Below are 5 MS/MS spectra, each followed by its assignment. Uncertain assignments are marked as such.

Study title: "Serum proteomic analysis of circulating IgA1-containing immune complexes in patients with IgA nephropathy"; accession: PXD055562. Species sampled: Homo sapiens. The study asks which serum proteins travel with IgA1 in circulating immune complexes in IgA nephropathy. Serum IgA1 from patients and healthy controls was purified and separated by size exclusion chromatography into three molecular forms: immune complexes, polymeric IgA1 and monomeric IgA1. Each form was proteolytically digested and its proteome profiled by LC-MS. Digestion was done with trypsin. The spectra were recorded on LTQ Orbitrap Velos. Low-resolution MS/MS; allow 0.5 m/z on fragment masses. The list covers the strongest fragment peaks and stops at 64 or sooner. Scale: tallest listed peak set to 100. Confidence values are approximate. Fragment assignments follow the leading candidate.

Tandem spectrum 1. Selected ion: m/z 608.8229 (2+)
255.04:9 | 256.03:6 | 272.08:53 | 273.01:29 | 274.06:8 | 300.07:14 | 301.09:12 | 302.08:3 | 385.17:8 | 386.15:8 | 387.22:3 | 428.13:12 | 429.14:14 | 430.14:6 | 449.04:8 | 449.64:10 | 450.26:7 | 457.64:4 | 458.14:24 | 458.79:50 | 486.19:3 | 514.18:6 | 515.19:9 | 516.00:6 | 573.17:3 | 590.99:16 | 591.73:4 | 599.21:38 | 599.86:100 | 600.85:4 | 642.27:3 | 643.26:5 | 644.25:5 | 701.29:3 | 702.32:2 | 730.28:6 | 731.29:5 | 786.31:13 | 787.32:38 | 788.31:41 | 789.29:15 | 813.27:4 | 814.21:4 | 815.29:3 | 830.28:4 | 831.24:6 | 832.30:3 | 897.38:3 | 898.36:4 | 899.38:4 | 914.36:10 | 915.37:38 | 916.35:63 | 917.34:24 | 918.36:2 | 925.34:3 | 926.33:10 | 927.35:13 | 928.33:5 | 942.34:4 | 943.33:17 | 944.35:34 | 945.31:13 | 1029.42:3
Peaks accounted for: none made
Peptide call: no peptide assigned

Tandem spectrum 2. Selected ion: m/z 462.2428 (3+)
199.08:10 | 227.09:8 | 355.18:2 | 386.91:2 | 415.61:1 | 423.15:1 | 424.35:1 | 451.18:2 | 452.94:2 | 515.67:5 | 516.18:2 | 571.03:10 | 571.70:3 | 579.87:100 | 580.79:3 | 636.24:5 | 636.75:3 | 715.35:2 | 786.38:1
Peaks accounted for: 199.08 (a2); 227.09 (b2); 355.18 (b3); 386.91 (y10^3+); 451.18 (y8^2+); 515.67 (y9^2+); 571.03 (y10-H2O^2+); 579.87 (y10^2+); 636.24 (y11^2+); 715.35 (y6-H2O)
Peptide call: LIQEAPKPECEK (probable)
Backbone bonds with an ion: 4 of 11

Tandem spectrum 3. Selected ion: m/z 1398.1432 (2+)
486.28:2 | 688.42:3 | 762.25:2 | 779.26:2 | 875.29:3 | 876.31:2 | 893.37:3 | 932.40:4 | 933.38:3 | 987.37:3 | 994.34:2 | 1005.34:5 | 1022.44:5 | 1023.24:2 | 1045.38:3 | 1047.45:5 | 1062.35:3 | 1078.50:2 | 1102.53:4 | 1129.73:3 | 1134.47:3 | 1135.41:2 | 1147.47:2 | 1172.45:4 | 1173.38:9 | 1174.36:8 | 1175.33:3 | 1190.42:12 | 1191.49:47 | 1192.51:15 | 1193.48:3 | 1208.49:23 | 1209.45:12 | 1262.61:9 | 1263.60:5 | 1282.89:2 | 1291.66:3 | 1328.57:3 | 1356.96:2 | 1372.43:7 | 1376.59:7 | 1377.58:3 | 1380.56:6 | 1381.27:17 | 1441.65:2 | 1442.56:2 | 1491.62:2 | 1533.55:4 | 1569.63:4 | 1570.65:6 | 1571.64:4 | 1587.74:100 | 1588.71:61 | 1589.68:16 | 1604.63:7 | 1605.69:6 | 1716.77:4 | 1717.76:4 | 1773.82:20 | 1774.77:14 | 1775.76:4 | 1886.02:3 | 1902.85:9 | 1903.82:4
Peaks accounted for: 486.28 (y4); 688.42 (y6); 762.25 (b6-NH3); 779.26 (b6); 875.29 (b7-H2O); 893.37 (b7); 932.40 (y8); 994.34 (a8); 1005.34 (b8-NH3); 1022.44 (b8); 1023.24 (b8 isotope); 1047.45 (y9); 1062.35 (b9-NH3); 1134.47 (y10); 1135.41 (y10 isotope); 1190.42 (b10-H2O); 1191.49 (y11 or b10-NH3); 1208.49 (b10); 1209.45 (b10 isotope); 1262.61 (y12); 1263.60 (y12 isotope); 1376.59 (y13); 1377.58 (y13 isotope); 1533.55 (b13); 1570.65 (y15-NH3); 1571.64 (y15-NH3 isotope); 1587.74 (y15); 1588.71 (y15 isotope); 1604.63 (b14); 1605.69 (b14 isotope); 1716.77 (y16); 1717.76 (y16 isotope); 1773.82 (y17); 1774.77 (y17 isotope); 1902.85 (y18); 1903.82 (y18 isotope)
Peptide call: LTYTNWNEGEPNNAGSDEDCVLLLK (secure)
Backbone bonds with an ion: 13 of 24

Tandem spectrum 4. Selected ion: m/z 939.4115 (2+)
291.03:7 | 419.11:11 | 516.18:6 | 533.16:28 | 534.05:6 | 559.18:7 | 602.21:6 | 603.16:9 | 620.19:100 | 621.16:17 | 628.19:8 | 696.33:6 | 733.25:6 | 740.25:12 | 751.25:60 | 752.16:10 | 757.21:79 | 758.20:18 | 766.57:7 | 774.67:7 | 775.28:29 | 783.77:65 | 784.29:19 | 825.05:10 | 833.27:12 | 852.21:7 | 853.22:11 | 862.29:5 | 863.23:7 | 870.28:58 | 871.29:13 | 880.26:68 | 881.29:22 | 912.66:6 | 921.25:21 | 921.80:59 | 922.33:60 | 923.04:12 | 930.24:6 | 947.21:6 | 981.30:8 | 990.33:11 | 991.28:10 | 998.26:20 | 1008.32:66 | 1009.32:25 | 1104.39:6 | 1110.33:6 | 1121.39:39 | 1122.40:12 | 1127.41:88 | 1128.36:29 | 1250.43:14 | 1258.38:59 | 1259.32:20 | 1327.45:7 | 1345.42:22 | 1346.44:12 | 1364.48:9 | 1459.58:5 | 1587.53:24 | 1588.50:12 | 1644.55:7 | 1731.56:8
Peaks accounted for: none made
Peptide call: none found

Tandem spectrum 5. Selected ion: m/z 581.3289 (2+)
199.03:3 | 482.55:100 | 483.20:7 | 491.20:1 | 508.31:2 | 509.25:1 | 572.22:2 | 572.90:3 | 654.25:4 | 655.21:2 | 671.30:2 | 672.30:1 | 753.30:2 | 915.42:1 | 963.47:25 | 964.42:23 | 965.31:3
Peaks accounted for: none made
Peptide call: no reliable match